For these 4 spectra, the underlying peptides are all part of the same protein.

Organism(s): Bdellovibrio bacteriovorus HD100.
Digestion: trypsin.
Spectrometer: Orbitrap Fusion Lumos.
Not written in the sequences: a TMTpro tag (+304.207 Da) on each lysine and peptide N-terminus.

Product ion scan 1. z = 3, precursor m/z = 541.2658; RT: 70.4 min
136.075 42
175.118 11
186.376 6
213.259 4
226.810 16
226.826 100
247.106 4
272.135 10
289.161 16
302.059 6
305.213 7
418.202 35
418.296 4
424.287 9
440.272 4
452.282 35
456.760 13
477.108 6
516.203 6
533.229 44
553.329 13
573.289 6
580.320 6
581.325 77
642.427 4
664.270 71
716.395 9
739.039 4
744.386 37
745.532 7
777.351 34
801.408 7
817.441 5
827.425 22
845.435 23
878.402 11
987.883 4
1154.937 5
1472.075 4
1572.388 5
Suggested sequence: FEYTLMDENR, 0.99
Assignments:
| m/z | ion |
|---|---|
| 136.075 | imm(Y) |
| 175.118 | y1 |
| 272.135 | y2-NH3 |
| 289.161 | y2 |
| 305.213 | intact tag |
| 418.202 | y3 |
| 424.287 | a1 |
| 452.282 | b1 |
| 516.203 | y4-NH3 |
| 533.229 | y4 |
| 553.329 | a2 |
| 581.325 | b2 |
| 664.270 | y5 |
| 716.395 | a3 |
| 744.386 | b3 |
| 777.351 | y6 |
| 817.441 | a4 |
| 827.425 | b4-H2O |
| 845.435 | b4 |
| 878.402 | y7 |

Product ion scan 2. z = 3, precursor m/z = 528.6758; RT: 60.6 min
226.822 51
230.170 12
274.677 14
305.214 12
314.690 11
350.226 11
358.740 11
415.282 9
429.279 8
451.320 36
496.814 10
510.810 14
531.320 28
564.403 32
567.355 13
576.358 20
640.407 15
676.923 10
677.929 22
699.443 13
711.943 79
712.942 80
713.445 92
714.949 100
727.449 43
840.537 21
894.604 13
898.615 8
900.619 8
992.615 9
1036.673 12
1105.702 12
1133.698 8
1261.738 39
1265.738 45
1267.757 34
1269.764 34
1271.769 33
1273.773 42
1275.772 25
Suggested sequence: SRPVLYLK, 0.99
Assignments:
| m/z | ion |
|---|---|
| 274.677 | b2 2+ |
| 305.214 | intact tag |
| 314.690 | b3-NH3 2+ |
| 429.279 | b5 2+ |
| 451.320 | y1 |
| 510.810 | b6 2+ |
| 531.320 | b2-NH3 |
| 564.403 | y2 |
| 567.355 | b7 2+ |
| 1036.673 | y6 |
| 1105.702 | a7 |
| 1133.698 | b7 |

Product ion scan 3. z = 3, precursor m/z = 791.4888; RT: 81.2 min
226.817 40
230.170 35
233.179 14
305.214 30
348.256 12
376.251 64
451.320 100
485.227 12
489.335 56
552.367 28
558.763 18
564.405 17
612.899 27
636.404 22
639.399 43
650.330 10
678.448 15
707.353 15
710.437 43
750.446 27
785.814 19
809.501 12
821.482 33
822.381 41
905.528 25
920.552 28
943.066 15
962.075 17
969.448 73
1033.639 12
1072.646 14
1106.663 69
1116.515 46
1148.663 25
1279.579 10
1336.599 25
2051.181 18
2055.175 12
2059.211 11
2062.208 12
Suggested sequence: AIFNAVLDKNNIK, 0.99
Assignments:
| m/z | ion |
|---|---|
| 305.214 | intact tag |
| 348.256 | a1 |
| 376.251 | b1 |
| 451.320 | y1 |
| 489.335 | b2 |
| 564.405 | y2 |
| 612.899 | y5 2+ |
| 636.404 | b3 |
| 678.448 | y3 |
| 750.446 | b4 |
| 785.814 | parent-NH3 3+ |
| 821.482 | b5 |
| 920.552 | b6 |
| 1033.639 | b7 |
| 1148.663 | b8 |

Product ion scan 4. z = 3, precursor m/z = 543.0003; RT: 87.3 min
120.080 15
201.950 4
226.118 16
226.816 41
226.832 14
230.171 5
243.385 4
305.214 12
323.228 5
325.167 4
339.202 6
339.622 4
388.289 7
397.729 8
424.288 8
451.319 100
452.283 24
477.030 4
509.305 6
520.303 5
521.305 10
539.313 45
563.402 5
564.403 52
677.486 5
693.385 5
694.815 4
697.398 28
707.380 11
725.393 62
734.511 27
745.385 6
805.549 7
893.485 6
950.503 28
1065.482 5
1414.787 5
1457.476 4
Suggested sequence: FSWPAGLIK, 0.99
Assignments:
| m/z | ion |
|---|---|
| 120.080 | imm(F) |
| 226.118 | int(PAG) |
| 305.214 | intact tag |
| 339.202 | int(PAGL) |
| 424.288 | a1 |
| 451.319 | y1 |
| 452.283 | b1 |
| 521.305 | b2-H2O |
| 539.313 | b2 |
| 564.403 | y2 |
| 677.486 | y3 |
| 697.398 | a3 |
| 707.380 | b3-H2O |
| 725.393 | b3 |
| 734.511 | y4 |
| 805.549 | y5 |
| 893.485 | b5 |
| 950.503 | b6 |

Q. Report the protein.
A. Uncharacterized protein (Bd2391, Q6MKJ7).

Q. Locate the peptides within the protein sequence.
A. FEYTLMDENR (45-54), FSWPAGLIK (85-93), AIFNAVLDKNNIK (106-118), SRPVLYLK (287-294).

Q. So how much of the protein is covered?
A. Of the 592 residues in the protein, the peptides cover 40, or 7%.